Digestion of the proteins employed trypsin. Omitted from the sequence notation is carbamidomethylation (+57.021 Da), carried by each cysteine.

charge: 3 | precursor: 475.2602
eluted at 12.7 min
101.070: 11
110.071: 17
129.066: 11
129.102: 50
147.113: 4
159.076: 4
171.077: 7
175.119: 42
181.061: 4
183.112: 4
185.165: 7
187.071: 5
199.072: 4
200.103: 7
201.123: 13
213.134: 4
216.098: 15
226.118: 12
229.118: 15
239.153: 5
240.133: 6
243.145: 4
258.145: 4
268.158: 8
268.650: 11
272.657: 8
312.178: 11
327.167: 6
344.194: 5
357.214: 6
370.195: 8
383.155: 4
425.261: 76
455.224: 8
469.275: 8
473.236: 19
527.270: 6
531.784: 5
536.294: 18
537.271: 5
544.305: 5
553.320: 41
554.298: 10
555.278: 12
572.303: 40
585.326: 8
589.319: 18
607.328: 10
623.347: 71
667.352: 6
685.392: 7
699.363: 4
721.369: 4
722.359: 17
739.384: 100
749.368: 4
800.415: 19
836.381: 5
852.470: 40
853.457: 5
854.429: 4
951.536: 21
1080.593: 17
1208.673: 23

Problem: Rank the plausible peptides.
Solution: TNKEVIDAQLHR
Estimated confidence: 0.99

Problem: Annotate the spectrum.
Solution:
mz,ion
175.119,y1
312.178,y2
425.261,y3
213.134,y3^2+
553.320,y4
739.384,y6
370.195,y6^2+
852.470,y7
951.536,y8
1208.673,y10
216.098,b2
344.194,b3
473.236,b4
572.303,b5
685.392,b6
800.415,b7
536.294,y4-NH3
268.650,y4-NH3^2+
607.328,y5-NH3
721.369,y6-H2O
722.359,y6-NH3
531.784,y9-H2O^2+
199.072,b2-NH3
327.167,b3-NH3
455.224,b4-H2O
554.298,b5-H2O
555.278,b5-NH3
854.429,b8-NH3
544.305,a5
159.076,internal DA-CO
187.071,internal DA
200.103,internal AQ
201.123,internal EV-CO
229.118,internal EV
240.133,internal KE-H2O
243.145,internal NK
258.145,internal KE
357.214,internal KEV
101.070,Imm-Q
110.071,Imm-H

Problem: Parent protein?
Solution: Reticulon-like protein (SMACR_00989, A0A8S8ZN34), residues 239 to 250.

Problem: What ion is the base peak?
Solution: Assignment for m/z 739.384: y6, i.e. the last 6 residues (DAQLHR), charge 1+.

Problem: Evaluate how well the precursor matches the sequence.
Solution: Theoretical m/z = 475.2599, thus error = +0.6 ppm.